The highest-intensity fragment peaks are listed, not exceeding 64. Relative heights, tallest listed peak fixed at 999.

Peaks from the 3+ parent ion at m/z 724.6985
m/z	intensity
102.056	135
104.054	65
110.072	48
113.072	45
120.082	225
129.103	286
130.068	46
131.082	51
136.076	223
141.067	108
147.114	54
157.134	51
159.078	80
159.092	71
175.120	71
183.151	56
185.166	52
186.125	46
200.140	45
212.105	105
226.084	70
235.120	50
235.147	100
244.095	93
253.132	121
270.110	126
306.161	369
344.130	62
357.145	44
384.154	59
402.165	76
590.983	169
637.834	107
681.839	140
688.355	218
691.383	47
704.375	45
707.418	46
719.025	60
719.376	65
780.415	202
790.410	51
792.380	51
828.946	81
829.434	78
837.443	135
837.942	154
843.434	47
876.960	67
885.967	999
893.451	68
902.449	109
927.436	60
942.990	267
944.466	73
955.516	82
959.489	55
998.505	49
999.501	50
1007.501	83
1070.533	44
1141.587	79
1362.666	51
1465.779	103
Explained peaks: 102.056: imm E; 104.054: imm M; 131.082: a2; 141.067: b2-H2O; 159.078: b2; 175.120: y1; 212.105: int NP; 226.084: int EN-H2O; 244.095: int EN; 270.110: b3-H2O; 306.161: y2; 384.154: b4-H2O; 402.165: b4; 637.834: y11(2+); 688.355: y12(2+); 719.025: parent-NH3(3+); 780.415: y14(2+); 829.434: y7-NH3; 837.443: y15(2+); 837.942: y15(2+) 13C; 876.960: y16-H2O(2+); 885.967: y16(2+); 942.990: y17(2+); 998.505: y18-H2O(2+)
Hits:
  GTENPNLATGEIEVVARDMR (90%)
Mods: none
Chemical formula: C89H150N28O33S
Calculated monoisotopic mass: 2171.0641 Da
Share of listed intensity explained: 54%
Protein: Aspartate--tRNA(Asp/Asn) ligase (aspS, A0A1M6IE55)
Location: 90-109
Peptide ends: one end was not made by the enzyme
Order not fixed by the main ion series: G1-T2, L7-A8, G10-D18

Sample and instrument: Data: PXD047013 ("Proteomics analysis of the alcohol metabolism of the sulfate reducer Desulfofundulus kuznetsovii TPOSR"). Organism of origin: Desulfofundulus sp. TPOSR. Proteolysis: trypsin. For these measurements the instrument was Orbitrap Exploris 480 and fragmentation was done by HCD.